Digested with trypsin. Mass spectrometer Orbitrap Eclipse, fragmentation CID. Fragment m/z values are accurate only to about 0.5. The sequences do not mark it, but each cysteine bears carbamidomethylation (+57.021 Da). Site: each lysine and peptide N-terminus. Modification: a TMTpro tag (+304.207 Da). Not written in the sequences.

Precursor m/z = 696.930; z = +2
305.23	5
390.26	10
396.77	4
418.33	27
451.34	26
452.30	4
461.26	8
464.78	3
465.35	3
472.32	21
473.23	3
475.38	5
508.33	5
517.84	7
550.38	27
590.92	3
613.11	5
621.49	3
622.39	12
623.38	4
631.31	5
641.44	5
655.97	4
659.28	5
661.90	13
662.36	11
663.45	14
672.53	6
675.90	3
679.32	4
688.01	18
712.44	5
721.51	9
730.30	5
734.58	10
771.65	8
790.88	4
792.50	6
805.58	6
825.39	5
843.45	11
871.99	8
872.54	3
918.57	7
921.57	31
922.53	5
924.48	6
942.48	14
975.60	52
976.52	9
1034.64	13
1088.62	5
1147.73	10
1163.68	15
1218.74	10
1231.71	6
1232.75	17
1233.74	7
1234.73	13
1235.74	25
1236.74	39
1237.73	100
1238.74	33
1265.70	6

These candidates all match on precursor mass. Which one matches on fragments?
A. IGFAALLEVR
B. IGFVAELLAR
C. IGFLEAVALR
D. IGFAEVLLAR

IGFVAELLAR, labeled B. A count of matched b and y ions gives 7 for A, 14 for B, 8 for C and 11 for D.

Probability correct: 0.99
Assignments: 975.60 -> y9, 921.57 -> b6, 418.33 -> b1, 472.32 -> y4, 688.01 -> precursor-H2O(2+), 1034.64 -> b7, 622.39 -> b3, 390.26 -> a1, 1218.74 -> b9, 1147.73 -> b8, 721.51 -> b4, 976.52 -> y9 iso1, 918.57 -> y8, 672.53 -> y6, 792.50 -> b5, 922.53 -> b6 iso1, 475.38 -> b2, 623.38 -> b3 iso1, 473.23 -> y4 iso1